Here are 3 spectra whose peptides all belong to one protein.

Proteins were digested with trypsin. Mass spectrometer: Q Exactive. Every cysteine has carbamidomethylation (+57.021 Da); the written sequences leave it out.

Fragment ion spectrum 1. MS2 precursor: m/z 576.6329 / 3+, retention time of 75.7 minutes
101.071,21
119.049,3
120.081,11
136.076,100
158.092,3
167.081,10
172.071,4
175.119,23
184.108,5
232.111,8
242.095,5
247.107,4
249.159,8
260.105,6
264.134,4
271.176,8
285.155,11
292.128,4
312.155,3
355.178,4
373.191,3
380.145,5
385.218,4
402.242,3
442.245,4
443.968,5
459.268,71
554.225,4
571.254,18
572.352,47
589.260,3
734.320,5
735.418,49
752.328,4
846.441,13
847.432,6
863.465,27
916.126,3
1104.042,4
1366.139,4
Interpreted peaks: 175.12: y1, 402.24: y3, 459.27: y4, 572.35: y5, 735.42: y6, 863.47: y7, 260.11: b2, 373.19: b3, 589.26: b5, 752.33: b6, 158.09: y1-NH3, 271.18: y2-NH3, 385.22: y3-NH3, 442.25: y4-NH3, 846.44: y7-NH3, 242.10: b2-H2O, 355.18: b3-H2O, 571.25: b5-H2O, 734.32: b6-H2O, 101.07: a1, 232.11: a2, 172.07: internal GN, 264.13: internal QY-CO, 285.16: internal LGN, 292.13: internal QY, 380.15: internal TDY, 136.08: Y immonium
Top hit: QMITDYIQYLGNLR - 0.99

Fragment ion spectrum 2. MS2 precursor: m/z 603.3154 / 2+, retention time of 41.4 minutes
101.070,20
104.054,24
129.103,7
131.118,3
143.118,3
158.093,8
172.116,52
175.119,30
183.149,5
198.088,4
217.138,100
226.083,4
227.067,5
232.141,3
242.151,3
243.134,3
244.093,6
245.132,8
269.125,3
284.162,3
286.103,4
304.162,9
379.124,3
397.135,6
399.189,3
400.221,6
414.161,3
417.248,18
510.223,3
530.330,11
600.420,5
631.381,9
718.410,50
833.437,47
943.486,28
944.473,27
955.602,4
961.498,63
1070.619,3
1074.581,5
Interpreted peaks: 175.12: y1, 304.16: y2, 417.25: y3, 530.33: y4, 631.38: y5, 718.41: y6, 833.44: y7, 961.50: y8, 1074.58: y9, 245.13: b2, 158.09: y1-NH3, 400.22: y3-NH3, 943.49: y8-H2O, 944.47: y8-NH3, 217.14: a2, 242.15: internal IQ, 243.13: internal LE, 244.09: internal QD, 101.07: Q immonium, 104.05: M immonium
Top hit: MIQDSTILER - 0.99

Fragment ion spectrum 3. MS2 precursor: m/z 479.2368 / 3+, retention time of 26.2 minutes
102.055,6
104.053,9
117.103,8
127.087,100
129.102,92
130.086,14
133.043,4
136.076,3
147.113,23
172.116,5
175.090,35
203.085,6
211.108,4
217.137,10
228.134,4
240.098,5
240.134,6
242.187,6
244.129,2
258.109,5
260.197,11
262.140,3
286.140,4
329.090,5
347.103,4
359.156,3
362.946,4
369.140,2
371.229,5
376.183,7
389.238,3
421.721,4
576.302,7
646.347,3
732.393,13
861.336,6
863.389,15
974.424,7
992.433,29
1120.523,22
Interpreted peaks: 147.11: y1, 260.20: y2, 389.24: y3, 646.35: y5, 863.39: y7, 992.43: y8, 1120.52: y9, 203.09: b2, 129.10: y1-H2O, 130.09: y1-NH3, 242.19: y2-H2O, 371.23: y3-H2O, 974.42: y8-H2O, 175.09: a2, 329.09: internal EGC-H2O, 347.10: internal EGC, 102.06: E immonium, 104.05: M immonium, 133.04: C(cam) immonium
Top hit: AMIKEGCEQEIK - 0.99

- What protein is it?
  Ribonucleoside-diphosphate reductase subunit beta (nrdB, A0A0B7GXB1, Treponema phagedenis).

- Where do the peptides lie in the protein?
  MIQDSTILER (1-10), AMIKEGCEQEIK (257-268), QMITDYIQYLGNLR (284-297).

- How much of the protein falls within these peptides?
  In residues: 36 of 351, or 10%.